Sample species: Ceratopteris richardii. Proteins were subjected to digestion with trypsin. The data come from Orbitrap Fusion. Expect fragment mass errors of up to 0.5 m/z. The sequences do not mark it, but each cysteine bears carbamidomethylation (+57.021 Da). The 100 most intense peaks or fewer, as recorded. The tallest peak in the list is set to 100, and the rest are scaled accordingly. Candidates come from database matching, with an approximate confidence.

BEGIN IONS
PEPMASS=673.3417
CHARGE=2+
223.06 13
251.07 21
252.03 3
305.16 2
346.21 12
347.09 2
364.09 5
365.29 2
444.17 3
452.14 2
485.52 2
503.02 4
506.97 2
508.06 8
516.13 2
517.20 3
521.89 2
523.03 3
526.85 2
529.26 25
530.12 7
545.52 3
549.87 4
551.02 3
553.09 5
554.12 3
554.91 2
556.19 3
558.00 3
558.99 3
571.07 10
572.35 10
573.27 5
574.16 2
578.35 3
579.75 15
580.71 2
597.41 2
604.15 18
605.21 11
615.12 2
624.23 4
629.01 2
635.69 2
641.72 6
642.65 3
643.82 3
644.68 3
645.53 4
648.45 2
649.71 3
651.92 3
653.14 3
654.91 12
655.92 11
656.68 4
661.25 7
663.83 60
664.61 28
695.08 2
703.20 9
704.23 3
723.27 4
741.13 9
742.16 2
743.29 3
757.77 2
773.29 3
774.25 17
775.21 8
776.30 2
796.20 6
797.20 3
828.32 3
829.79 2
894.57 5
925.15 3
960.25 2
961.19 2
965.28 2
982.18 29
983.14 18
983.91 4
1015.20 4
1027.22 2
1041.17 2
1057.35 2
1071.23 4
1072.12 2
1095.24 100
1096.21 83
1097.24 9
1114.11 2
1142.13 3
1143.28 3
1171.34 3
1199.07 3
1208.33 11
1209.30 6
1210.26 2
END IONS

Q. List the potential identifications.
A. HIIGETNEFTGK
Confidence in the match: 99%

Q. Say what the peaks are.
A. 1095.24 is y10 | 1096.21 is y10 M+1 | 982.18 is y9 | 251.07 is b2 | 983.14 is y9 M+1 | 223.06 is a2 | 1208.33 is y11 | 1209.30 is y11 M+1 | 796.20 is y7 | 364.09 is b3 | 797.20 is y7 M+1 | 925.15 is y8 | 1041.17 is b9 | 305.16 is y3 | 695.08 is y6 | 452.14 is y4